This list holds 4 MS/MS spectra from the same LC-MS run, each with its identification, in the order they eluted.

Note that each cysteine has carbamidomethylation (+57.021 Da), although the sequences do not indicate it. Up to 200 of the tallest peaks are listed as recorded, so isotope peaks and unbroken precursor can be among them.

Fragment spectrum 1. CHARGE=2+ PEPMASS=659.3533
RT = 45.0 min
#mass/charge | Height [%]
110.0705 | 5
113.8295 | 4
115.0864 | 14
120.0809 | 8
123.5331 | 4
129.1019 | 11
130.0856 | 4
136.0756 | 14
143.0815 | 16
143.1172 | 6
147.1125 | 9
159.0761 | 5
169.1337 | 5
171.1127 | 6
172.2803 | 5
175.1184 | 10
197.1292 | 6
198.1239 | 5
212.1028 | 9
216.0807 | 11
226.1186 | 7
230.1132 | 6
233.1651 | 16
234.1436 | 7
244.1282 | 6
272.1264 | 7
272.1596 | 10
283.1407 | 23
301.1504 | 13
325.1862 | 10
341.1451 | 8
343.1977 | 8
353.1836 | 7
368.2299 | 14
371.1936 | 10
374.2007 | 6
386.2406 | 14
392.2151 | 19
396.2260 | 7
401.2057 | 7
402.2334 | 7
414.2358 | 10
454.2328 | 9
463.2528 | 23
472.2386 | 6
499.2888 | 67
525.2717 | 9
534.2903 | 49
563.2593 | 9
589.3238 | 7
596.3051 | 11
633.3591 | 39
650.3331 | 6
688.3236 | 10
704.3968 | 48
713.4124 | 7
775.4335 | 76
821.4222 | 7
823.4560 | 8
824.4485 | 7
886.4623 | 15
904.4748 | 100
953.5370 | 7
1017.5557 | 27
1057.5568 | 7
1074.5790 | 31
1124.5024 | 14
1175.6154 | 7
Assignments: 147.1125 = y1 +K, 234.1436 = y2 +S, 392.2151 = y4 +GT, 463.2528 = y5 +A, 534.2903 = y6 +A, 633.3591 = y7 +V, 704.3968 = y8 +A, 775.4335 = y9 +A, 904.4748 = y10 +E, 1017.5557 = y11 +L, 1074.5790 = y12 +G, 1175.6154 = y13 +T, 143.0815 = b2 +AA, 244.1282 = b3 +T, 301.1504 = b4 +G, 414.2358 = b5 +L, 129.1019 = y1-H2O, 130.0856 = y1-NH3, 374.2007 = y4-H2O, 886.4623 = y10-H2O, 1057.5568 = y12-NH3, 226.1186 = b3-H2O, 283.1407 = b4-H2O, 396.2260 = b5-H2O, 525.2717 = b6-H2O, 596.3051 = b7-H2O, 115.0864 = a2, 386.2406 = a5, 143.1172 = internal-GL-CO, 159.0761 = internal-TG, 171.1127 = internal-GL, 212.1028 = internal-ATG-H2O, 230.1132 = internal-ATG, 272.1264 = internal-EAA, 272.1596 = internal-TGL, 343.1977 = internal-ATGL, 371.1936 = internal-GLEA, 401.2057 = internal-TGLE
Possible sequences:
  AATGLEAAVAAGTSK [99%]
Monoisotopic mass: 1316.6936 Da
Share of listed intensity explained: 69%

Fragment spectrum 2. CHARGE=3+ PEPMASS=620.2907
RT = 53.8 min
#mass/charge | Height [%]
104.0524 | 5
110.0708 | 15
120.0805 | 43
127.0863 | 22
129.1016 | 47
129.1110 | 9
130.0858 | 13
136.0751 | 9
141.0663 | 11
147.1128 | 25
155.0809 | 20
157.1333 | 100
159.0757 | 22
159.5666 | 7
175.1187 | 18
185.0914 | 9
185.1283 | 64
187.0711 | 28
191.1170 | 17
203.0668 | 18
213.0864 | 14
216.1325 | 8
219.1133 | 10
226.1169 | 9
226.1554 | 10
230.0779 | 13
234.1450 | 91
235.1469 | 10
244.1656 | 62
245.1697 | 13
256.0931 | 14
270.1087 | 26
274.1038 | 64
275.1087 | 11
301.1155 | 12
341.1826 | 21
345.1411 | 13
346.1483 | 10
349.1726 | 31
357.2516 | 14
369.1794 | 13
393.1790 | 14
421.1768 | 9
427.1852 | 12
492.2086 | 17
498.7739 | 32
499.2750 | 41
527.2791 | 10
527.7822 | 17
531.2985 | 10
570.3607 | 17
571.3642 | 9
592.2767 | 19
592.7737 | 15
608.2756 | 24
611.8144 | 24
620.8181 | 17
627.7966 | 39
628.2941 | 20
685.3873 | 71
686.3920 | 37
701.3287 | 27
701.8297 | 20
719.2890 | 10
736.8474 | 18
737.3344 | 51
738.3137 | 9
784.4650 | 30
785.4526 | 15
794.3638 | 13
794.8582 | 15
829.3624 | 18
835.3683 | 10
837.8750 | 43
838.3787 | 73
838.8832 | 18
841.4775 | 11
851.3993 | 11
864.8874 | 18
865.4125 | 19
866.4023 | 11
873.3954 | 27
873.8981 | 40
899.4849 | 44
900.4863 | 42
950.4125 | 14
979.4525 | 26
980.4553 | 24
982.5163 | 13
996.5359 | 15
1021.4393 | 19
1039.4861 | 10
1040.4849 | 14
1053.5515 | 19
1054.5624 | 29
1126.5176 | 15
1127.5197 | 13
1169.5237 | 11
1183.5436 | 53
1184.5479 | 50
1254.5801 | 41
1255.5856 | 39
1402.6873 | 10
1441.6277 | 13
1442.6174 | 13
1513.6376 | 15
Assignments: 147.1128 = y1 +K, 234.1450 = y2 +S, 349.1726 = y3 +D, 608.2756 = y5 +CV, 865.4125 = y7 +KE, 979.4525 = y8 +N, 1126.5176 = y9 +F, 1183.5436 = y10 +G, 592.2767 = y10^2+, 1254.5801 = y11 +A, 627.7966 = y11^2+, 701.3287 = y12^2+ +F, 736.8474 = y13^2+ +A, 794.3638 = y14^2+ +D, 837.8750 = y15^2+ +S, 873.3954 = y16^2+ +A, 185.1283 = b2 +LA, 129.1016 = y1-H2O, 130.0858 = y1-NH3, 216.1325 = y2-H2O, 829.3624 = y15-NH3^2+, 864.8874 = y16-NH3^2+, 369.1794 = b4-H2O, 157.1333 = a2, 244.1656 = a3, 141.0663 = internal-AS-H2O, 159.0757 = internal-AS, 187.0711 = internal-DA, 191.1170 = internal-AF-CO, 203.0668 = internal-SD, 219.1133 = internal-AF, 256.0931 = internal-ASD-H2O, 274.1038 = internal-ASD, 345.1411 = internal-ASDA, 120.0805 = immonium F, 235.1469 = y2 isotope, 245.1697 = a3 isotope, 275.1087 = internal-ASD isotope, 592.7737 = y10^2+ isotope, 628.2941 = y11^2+ isotope, 701.8297 = y12^2+ isotope, 794.8582 = y14^2+ isotope, 838.3787 = y15^2+ isotope, 838.8832 = y15^2+ 2nd isotope, 873.8981 = y16^2+ isotope, 980.4553 = y8 isotope, 1127.5197 = y9 isotope, 1184.5479 = y10 isotope, 1255.5856 = y11 isotope
Possible sequences:
  LASDAFAGFNKECVDSK [99%]
Monoisotopic mass: 1857.8567 Da
Share of listed intensity explained: 59%

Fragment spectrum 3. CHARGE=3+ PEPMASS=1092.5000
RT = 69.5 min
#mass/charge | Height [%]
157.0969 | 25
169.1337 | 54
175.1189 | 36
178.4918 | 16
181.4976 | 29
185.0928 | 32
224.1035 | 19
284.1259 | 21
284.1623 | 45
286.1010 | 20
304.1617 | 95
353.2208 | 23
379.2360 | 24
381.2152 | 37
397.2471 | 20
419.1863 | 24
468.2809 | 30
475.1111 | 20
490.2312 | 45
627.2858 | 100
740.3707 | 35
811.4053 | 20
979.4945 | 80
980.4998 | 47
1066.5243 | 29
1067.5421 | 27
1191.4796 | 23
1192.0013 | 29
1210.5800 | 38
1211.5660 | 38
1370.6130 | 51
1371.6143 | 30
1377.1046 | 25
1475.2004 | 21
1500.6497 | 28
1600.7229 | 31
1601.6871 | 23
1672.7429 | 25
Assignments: 175.1189 = y1 +R, 304.1617 = y2 +E, 419.1863 = y3 +D, 490.2312 = y4 +A, 627.2858 = y5 +H, 740.3707 = y6 +L, 811.4053 = y7 +A, 979.4945 = y9 +PA, 1066.5243 = y10 +S, 1210.5800 = y12 +GS, 1370.6130 = y13 +C, 224.1035 = b3-H2O, 157.0969 = internal-SP-CO, 185.0928 = internal-SP, 284.1623 = internal-SPV, 353.2208 = internal-PAAL, 381.2152 = internal-PSPV, 397.2471 = internal-PVSL, 468.2809 = internal-PVSLA, 980.4998 = y9 isotope, 1371.6143 = y13 isotope
Possible sequences:
  GSPSPVSLAVSSESATM[Oxidation]ATECGSSPAALHADER [90%]
Monoisotopic mass: 3274.4718 Da
Share of listed intensity explained: 66%

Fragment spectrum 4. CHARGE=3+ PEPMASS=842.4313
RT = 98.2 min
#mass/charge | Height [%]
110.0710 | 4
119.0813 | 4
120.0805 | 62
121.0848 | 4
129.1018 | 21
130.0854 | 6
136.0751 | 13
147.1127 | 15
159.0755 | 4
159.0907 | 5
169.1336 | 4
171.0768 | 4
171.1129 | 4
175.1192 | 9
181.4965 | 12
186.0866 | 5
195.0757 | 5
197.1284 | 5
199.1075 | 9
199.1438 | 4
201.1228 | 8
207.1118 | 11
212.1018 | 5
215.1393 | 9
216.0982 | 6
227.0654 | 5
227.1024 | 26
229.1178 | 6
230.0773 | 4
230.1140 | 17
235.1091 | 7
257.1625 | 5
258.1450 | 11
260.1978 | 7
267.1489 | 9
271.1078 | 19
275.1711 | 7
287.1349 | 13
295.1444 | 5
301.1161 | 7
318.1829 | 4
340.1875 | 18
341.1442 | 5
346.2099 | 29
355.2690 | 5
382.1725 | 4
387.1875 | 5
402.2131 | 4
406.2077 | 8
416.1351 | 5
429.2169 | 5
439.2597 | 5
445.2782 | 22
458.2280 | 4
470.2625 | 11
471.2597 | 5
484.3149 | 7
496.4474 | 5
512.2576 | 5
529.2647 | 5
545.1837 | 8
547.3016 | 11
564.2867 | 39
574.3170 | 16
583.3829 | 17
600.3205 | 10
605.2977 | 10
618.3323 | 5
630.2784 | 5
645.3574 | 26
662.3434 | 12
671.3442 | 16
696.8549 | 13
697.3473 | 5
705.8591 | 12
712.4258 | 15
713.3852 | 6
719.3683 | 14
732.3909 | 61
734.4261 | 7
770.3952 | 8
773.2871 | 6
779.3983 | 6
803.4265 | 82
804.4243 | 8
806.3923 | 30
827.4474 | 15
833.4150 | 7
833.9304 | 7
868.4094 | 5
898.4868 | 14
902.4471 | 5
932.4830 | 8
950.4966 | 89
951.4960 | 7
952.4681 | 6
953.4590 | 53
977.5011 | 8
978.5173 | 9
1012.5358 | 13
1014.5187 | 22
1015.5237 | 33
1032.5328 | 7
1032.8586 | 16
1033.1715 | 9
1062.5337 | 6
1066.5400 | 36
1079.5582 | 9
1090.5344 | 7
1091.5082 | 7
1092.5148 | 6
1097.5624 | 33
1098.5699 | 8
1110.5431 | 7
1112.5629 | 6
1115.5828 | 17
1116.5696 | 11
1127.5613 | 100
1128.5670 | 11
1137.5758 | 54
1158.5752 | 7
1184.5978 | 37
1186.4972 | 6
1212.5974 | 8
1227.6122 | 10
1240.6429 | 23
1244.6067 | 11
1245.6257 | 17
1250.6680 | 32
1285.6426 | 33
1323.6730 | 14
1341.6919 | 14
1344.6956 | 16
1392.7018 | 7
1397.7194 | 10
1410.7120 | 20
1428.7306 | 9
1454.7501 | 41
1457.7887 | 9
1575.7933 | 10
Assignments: 147.1127 = y1 +K, 275.1711 = y2 +Q, 346.2099 = y3 +A, 445.2782 = y4 +V, 574.3170 = y5 +E, 645.3574 = y6 +A, 732.3909 = y7 +S, 803.4265 = y8 +A, 402.2131 = y8^2+, 950.4966 = y9 +F, 1097.5624 = y10 +F, 1184.5978 = y11 +S, 1285.6426 = y12 +T, 355.2690 = b3 +KLL, 484.3149 = b4 +E, 583.3829 = b5 +V, 712.4258 = b6 +E, 827.4474 = b7 +D, 898.4868 = b8 +A, 1012.5358 = b9 +N, 1127.5613 = b10 +D, 564.2867 = b10^2+, 1240.6429 = b11 +L, 1341.6919 = b12 +T, 671.3442 = b12^2+, 1428.7306 = b13 +S, 1575.7933 = b14 +F, 1090.5344 = b20^2+, 129.1018 = y1-H2O, 130.0854 = y1-NH3, 257.1625 = y2-H2O, 258.1450 = y2-NH3, 932.4830 = y9-H2O, 1079.5582 = y10-H2O, 169.1336 = b3-H2O^2+, 1110.5431 = b10-NH3, 1323.6730 = b12-H2O, 662.3434 = b12-H2O^2+, 1410.7120 = b13-H2O, 705.8591 = b13-H2O^2+, 779.3983 = b14-H2O^2+, 159.0755 = internal-AS, 171.1129 = internal-VA, 186.0866 = internal-AN, 197.1284 = internal-LT-H2O, 201.1228 = internal-EV-CO, 207.1118 = internal-SF-CO, 212.1018 = internal-ASA-H2O, 215.1393 = internal-LT, 229.1178 = internal-EV, 230.0773 = internal-ND, 230.1140 = internal-ASA, 235.1091 = internal-SF, 267.1489 = internal-FF-CO, 295.1444 = internal-FF, 301.1161 = internal-DAN, 387.1875 = internal-SAEV, 120.0805 = immonium F, 121.0848 = immonium F isotope, 804.4243 = y8 isotope, 951.4960 = y9 isotope, 1098.5699 = y10 isotope, 1128.5670 = b10 isotope
Possible sequences:
  KLLEVEDANDLTSFFASAEVAQK [99%]
Monoisotopic mass: 2524.2697 Da
Share of listed intensity explained: 56%

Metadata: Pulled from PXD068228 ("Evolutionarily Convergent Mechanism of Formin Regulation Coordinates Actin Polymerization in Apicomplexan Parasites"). The sample was prepared from Toxoplasma gondii ME49. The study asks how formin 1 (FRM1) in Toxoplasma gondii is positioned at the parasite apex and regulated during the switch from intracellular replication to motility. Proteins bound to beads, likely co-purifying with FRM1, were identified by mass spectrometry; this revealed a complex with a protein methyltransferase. Sample details: strain: ME49; extract: in-gel tryptic digest. For digestion, trypsin was used. Acquired on Orbitrap Eclipse.